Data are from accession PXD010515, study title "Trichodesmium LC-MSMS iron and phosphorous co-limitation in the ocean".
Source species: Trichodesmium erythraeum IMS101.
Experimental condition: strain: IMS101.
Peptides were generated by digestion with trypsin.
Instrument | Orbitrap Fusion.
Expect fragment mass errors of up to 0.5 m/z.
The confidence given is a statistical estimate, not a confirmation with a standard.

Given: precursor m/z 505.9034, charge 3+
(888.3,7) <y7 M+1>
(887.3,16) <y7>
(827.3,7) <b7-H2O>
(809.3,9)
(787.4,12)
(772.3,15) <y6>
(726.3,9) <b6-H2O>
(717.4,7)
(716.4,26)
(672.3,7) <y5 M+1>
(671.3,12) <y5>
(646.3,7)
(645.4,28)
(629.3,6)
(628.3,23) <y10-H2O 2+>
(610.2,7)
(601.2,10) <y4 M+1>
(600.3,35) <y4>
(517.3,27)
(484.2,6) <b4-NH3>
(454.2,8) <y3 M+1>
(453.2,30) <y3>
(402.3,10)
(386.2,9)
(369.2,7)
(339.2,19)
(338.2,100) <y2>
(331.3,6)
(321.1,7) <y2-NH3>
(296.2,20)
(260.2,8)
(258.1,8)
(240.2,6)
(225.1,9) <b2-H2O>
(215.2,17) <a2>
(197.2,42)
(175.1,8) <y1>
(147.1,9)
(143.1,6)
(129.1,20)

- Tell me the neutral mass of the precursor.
  Mass (neutral) 1514.688 Da, computed as (m/z − 1.00728) × 3.

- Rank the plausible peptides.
  EIEEKDTAFDYR
Certainty: 0.99
Not ruled out: n/a